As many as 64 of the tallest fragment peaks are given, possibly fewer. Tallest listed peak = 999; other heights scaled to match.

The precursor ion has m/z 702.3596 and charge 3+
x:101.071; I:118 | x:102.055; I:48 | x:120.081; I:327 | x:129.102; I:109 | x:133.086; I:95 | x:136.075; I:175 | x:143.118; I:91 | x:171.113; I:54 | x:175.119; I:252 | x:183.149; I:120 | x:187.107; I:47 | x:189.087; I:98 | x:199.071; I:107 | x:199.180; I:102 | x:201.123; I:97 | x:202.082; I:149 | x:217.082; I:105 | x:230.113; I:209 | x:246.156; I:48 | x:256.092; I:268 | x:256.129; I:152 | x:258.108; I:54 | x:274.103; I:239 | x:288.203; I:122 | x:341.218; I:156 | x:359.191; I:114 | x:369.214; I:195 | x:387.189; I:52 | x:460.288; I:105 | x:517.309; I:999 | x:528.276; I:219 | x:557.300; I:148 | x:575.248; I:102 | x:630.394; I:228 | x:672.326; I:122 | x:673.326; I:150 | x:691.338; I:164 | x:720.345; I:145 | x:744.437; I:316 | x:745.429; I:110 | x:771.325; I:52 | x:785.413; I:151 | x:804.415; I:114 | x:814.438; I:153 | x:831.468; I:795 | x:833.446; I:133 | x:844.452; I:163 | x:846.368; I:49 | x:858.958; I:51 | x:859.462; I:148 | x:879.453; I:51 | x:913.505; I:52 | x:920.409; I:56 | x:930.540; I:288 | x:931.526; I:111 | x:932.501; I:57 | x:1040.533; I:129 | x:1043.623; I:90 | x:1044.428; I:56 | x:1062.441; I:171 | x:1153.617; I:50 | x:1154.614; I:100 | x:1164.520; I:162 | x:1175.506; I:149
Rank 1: DTGIGMTQEELVSNLGTIAR
Chance of being right: 0.99
Calculated mass: 2104.0470 Da | Bond coverage: 13 of 19 | Organism: Homo sapiens | Residues whose order the peaks leave open: D1-T2, G5-M6, T7-E10, T17-I18
Fragment assignments: y5 at 517.309; y8 at 831.468; y7 at 744.437; y9 at 930.540; b3-18 at 256.092; y1 at 175.119; b3 at 274.103; y6 at 630.394; internal-TQ at 230.113; b10 at 1062.441; y8-17 at 814.438; internal-SN at 202.082; immonium Q at 101.071; a4 at 359.191; b2-18 at 199.071; b2 at 217.082; y4 at 460.288; b6 at 575.248; a2 at 189.087; internal-GI-28 at 143.118; y10 at 1043.623; b10-18 at 1044.428; internal-QE at 258.108; internal-GI at 171.113; y9-17 at 913.505; b4 at 387.189; y2 at 246.156; immonium E at 102.055; internal-VS at 187.107

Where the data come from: The sample under study is from Homo sapiens. Sample details: material: colorectal tissue, microdissected cells (FFPE); clinical group: cancer. Ion dissociation was performed by HCD.